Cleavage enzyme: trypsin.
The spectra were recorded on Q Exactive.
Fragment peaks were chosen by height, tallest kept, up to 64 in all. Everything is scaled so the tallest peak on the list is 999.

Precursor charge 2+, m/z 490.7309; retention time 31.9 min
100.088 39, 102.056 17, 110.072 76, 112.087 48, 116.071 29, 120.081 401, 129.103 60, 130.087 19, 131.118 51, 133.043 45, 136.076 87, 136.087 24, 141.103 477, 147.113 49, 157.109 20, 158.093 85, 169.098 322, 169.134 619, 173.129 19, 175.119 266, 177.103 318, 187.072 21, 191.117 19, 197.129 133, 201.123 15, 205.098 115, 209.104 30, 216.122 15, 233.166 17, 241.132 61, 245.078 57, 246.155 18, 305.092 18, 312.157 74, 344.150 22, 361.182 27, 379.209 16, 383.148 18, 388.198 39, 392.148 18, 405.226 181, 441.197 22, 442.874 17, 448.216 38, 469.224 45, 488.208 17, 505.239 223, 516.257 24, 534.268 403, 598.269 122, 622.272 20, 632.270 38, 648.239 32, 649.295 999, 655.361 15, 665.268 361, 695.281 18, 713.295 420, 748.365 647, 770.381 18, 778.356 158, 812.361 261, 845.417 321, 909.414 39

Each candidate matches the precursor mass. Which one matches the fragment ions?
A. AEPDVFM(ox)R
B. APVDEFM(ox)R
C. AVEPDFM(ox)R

B
The number of matched b and y ions is 3 for A, 7 for B and 3 for C.

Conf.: very high
Ion assignments:
- E immonium, 102.056
- R-NH3 immonium, 112.087
- F immonium, 120.081
- a2, 141.103
- y1-H2O, 157.109
- y1-NH3, 158.093
- b2, 169.098
- y1, 175.119
- internal PVD, 312.157
- internal DEF, 392.148
- y3-CH4SO, 405.226
- internal PVDE, 441.197
- y3, 469.224
- y4-CH4SO, 534.268
- y4, 598.269
- y5-CH4SO, 649.295
- y5-H2O, 695.281
- y5, 713.295
- y6-CH4SO, 748.365
- y6, 812.361
- y7-CH4SO, 845.417
- y7, 909.414